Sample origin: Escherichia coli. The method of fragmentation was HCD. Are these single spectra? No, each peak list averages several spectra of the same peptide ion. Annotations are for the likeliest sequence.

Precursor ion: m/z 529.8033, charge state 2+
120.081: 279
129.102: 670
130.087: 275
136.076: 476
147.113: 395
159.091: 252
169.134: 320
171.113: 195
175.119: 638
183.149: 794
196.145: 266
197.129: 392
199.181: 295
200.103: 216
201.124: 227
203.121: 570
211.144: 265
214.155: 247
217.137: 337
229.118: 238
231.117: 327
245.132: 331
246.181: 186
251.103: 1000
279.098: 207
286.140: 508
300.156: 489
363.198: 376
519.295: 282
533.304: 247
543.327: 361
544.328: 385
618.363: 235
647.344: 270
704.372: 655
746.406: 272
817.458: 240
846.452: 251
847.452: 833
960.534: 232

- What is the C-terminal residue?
  K, lysine.

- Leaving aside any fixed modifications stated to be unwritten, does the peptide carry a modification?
  No modification to report.

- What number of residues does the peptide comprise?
  The peptide is 9 residues long.

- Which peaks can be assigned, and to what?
  m/z 147.113: y1
m/z 246.181: y2
m/z 519.295: y4
m/z 618.363: y5
m/z 817.458: y7
m/z 129.102: y1-H2O
m/z 130.087: y1-NH3
m/z 214.155: a2
m/z 159.091: imm. W

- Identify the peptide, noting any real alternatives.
  QLAQVSWVK 99%